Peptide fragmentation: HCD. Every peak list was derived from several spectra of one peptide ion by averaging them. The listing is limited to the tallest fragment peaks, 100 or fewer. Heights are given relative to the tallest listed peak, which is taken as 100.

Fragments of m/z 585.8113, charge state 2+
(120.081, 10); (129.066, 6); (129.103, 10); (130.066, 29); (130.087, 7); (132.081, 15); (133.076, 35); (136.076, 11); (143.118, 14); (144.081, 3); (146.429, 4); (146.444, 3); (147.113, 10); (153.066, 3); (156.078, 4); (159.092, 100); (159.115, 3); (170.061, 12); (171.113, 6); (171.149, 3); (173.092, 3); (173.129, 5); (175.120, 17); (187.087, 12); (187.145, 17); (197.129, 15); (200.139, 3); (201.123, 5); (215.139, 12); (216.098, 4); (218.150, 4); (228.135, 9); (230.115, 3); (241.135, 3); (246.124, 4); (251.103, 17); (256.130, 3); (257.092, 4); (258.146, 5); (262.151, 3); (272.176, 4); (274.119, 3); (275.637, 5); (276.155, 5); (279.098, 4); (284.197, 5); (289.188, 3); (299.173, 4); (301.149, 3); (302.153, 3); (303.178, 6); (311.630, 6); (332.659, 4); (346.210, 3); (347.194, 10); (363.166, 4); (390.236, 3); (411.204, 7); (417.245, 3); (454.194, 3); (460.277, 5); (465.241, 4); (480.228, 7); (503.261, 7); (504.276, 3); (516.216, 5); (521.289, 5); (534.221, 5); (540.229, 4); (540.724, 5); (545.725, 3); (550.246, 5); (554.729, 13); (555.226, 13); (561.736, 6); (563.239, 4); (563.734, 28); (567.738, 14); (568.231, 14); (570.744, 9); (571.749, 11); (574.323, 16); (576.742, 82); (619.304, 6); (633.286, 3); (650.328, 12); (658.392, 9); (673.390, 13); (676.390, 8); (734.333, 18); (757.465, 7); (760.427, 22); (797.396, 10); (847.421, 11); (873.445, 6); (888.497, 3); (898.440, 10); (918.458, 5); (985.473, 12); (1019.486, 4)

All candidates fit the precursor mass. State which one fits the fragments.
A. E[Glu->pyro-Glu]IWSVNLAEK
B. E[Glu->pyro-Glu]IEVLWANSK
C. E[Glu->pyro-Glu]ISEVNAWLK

E[Glu->pyro-Glu]IWSVNLAEK (A). Ion types: b and y; matched: 8 for A, 1 for B and 1 for C.

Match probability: 99%
Peak labels: y1-H2O = 129.103; y1-NH3 = 130.087; y1 = 147.113; Imm-W = 159.092; a2 = 197.129; y2-H2O = 258.146; y2 = 276.155; internal-NLA = 299.173; internal-SVN = 301.149; y3 = 347.194; b3 = 411.204; y4 = 460.277; y8-NH3^2+ = 465.241; b4-H2O = 480.228; y9-H2O^2+ = 521.289; y5 = 574.323; y6 = 673.390; y7 = 760.427